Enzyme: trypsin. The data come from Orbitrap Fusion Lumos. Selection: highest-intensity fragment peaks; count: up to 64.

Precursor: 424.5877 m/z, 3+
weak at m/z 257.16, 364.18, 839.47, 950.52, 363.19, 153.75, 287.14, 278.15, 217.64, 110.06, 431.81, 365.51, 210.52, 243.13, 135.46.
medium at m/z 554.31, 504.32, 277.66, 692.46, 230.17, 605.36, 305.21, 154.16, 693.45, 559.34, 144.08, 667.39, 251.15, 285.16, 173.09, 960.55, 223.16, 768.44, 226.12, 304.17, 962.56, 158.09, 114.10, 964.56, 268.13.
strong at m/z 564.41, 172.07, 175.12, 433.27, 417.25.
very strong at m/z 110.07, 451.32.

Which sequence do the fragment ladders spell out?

Precursor neutral mass is 1270.741 Da (m/z 424.5877, charge state 3+).

y ladder, read from the C-terminal end, beginning with water plus a proton (19.018):
y1 175.12: +156.10 = R
y2 304.17: +129.05 = E
y3 417.25: +113.08 = L/I
y4 554.31: +137.06 = H
y5 667.39: +113.08 = L/I
y6 768.44: +101.05 = T
y7 839.47: +71.03 = A
Mass difference, last y ion to MH+: 432.28 = Q with the terminal +304.21

In the b series, reading runs from the N-terminus and begins at a proton (1.007):
b1 433.27: +432.26 = Q with the terminal +304.21
b2 504.32: +71.05 = A
b3 605.36: +101.04 = T

The matched peptide reads (tmtpro)-QATLHLER and has a calculated mass of 1270.732 Da. The mass differences alone cannot distinguish L from I.

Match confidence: 99%
Peaks accounted for:
* 110.07 = Imm-H
* 158.09 = y1-NH3
* 173.09 = internal AT
* 175.12 = y1
* 223.16 = internal LH-CO
* 243.13 = internal LE
* 251.15 = internal LH
* 277.66 = y4++
* 287.14 = y2-NH3
* 304.17 = y2
* 305.21 = whole tag
* 417.25 = y3
* 433.27 = b1
* 504.32 = b2
* 554.31 = y4
* 605.36 = b3
* 667.39 = y5
* 768.44 = y6
* 839.47 = y7